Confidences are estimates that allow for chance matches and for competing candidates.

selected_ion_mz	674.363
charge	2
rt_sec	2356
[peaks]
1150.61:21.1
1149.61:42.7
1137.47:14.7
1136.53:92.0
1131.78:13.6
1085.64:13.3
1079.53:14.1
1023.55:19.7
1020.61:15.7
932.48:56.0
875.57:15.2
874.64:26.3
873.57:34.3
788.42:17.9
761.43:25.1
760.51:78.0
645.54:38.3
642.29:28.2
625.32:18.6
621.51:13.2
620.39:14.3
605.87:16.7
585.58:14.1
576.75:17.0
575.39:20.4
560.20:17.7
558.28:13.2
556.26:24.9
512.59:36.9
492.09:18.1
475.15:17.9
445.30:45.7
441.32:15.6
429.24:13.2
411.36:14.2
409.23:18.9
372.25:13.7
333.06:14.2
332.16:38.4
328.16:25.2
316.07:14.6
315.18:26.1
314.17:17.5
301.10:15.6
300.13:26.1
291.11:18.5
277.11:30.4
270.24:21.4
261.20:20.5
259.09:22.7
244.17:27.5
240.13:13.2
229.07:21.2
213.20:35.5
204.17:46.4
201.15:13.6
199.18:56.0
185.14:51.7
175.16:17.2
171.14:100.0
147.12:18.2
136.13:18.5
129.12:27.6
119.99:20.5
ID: VVEM(+15.99)IDSLLQGK (0.99)
Formula: C58H102N14O20S
Backbone bonds with an ion: 10 of 11
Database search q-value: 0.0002
Protein: Putative solute-binding component of ABC transporter (Ccel_1987, B8I3J2)
Protein positions: 319-330
Taxon: Ruminiclostridium cellulolyticum
Precursor neutral mass: 1346.711 Da
Order taken from the database: none
Annotated peaks: {"y1": 147.12, "y2": 204.17, "y3": 332.16, "y4": 445.30, "y5": 558.28, "y6": 645.54, "y7": 760.51, "y8": 873.57, "y9": 1020.61, "y10": 1149.61, "y10^2+": 575.39, "b2": 199.18, "b3": 328.16, "b4": 475.15, "y1-18": 129.12, "y3-18": 314.17, "y3-17": 315.18, "a2": 171.14, "a3": 300.13, "y7 iso1": 761.43, "y10 iso1": 1150.61}

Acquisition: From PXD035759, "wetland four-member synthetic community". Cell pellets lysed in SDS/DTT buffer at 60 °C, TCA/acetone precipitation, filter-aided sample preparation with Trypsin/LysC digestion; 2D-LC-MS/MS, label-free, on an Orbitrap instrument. The sample: organism: Ruminiclostridium cellulolyticum + Desulfovibrio vulgaris + Methanospirillum hungatei + Methanosaeta concilii; strain: H10 + Hildenborough + JF-1 + GP6; material: cells (quad-culture cell pellet); medium: modified VM medium with 10 g/L cellulose. Digestion enzyme: trypsin. These are HCD spectra acquired on LTQ Orbitrap Elite. The fragment scans are low resolution (about ±0.5 m/z).